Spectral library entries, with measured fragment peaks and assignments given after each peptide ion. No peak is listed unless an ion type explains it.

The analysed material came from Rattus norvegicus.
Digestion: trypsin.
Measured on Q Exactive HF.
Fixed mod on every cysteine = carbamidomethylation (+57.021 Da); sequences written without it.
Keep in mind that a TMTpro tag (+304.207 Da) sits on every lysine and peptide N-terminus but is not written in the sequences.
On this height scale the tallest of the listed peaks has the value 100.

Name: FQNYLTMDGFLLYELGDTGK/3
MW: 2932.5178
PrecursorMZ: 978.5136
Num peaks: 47
120.0807 46 Imm-F
136.0756 23 Imm-Y
233.0954 3 int TM
249.1597 6 int YL-28
265.1185 4 int YE-28
277.1547 6 int YL
293.1131 9 int YE
304.0962 10 int MDG
305.2143 5 cleaved tag
320.1241 4 int DGF
348.1225 9 int TMD
405.1426 11 int TMDG
406.1969 5 int LYE
451.3199 17 y(1)
452.2830 7 b(1)
461.2070 4 int LTMD
508.3415 41 y(2)
580.3415 10 b(2)
609.3895 35 y(3)
694.3849 32 b(3)
706.4052 3 y(4)-18
724.4167 27 y(4)
763.4274 11 y(5)-18
781.4377 81 y(5)
829.4530 11 a(4)
857.4477 72 b(4)
876.5128 5 y(6)-18
894.5217 31 y(6)
942.5391 4 a(5)
970.5320 100 b(5)
1005.5542 6 y(7)-18
1023.5648 18 y(7)
1053.5681 51 b(6)-18
1071.5798 92 b(6)
1168.6174 4 y(8)-18
1184.6095 27 b(7)-18
1186.6276 18 y(8)
1202.6200 13 b(7)
1299.6337 9 b(8)-18
1299.7173 6 y(9)
1317.6476 22 b(8)
1356.6547 15 b(9)-18
1374.6691 80 b(9)
1493.7427 8 a(10)
1503.7242 5 b(10)-18
1521.7377 29 b(10)
1634.8221 12 b(11)
Assignment confidence: 0.99

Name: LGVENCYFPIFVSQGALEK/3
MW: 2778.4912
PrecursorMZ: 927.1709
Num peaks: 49
120.0806 41 Imm-F
136.0755 52 Imm-Y
183.1489 33 int PI-28
211.1439 30 int PI
216.0976 5 int SQ
219.1489 7 int FV-28
245.1282 4 int FP
247.1439 5 int FV
273.1192 7 int SQG
305.2142 6 cleaved tag
344.1560 3 int SQGA
358.2124 37 int FPI
418.2981 13 b(1)
451.3196 60 y(1)
457.2806 10 int PIFV
475.3195 8 b(2)
505.2811 3 int FPIF
544.3128 4 int PIFVS
546.3930 4 a(3)
562.3518 9 y(2)-18
574.3882 28 b(3)
580.3624 66 y(2)
672.3710 3 int PIFVSQ
675.4365 3 y(3)-18
693.4465 49 y(3)
703.4308 32 b(4)
764.4837 23 y(4)
803.4940 3 y(5)-18
817.4737 30 b(5)
821.5048 63 y(5)
931.5524 4 y(6)-18
932.5375 7 y(6)-17
949.5060 6 a(6)
949.5655 9 y(6)
977.5038 80 b(6)
1018.5800 4 y(7)-18
1036.5955 36 y(7)
1112.5729 12 a(7)
1123.5425 3 b(7)-17
1135.6639 11 y(8)
1140.5673 68 b(7)
1259.6406 17 a(8)
1270.6119 4 b(8)-17
1282.7323 8 y(9)
1287.6357 100 b(8)
1384.6893 7 b(9)
1492.8683 9 y(11)
1497.7725 11 b(10)
2016.0204 5 b(15)
Assignment confidence: 0.99

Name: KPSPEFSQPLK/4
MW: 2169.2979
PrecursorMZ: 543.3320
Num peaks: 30
120.0807 40 Imm-F
183.1491 9 int PL-28
199.1076 2 int PE-28
207.1127 2 int FS-28
211.1441 2 int PL
216.0978 3 int SQ
217.0970 3 int FS-18
227.1026 5 int PE
235.1076 2 int FS
305.2144 4 cleaved tag
374.1713 1 int PEF
451.3199 37 y(1)
564.4039 22 y(2)
661.4567 63 y(3)
737.5165 24 b(1)
771.5045 3 y(4)-18
772.4885 5 y(4)-17
893.6063 4 a(3)
903.5903 11 b(3)-18
921.6010 42 b(3)
1119.7014 15 a(5)
1147.6963 100 b(5)
1266.7701 12 a(6)
1294.7649 23 b(6)
1353.8008 4 a(7)
1363.7865 16 b(7)-18
1381.7969 13 b(7)
1481.8621 3 a(8)
1491.8409 4 b(8)-18
1509.8545 7 b(8)
Assignment confidence: 0.99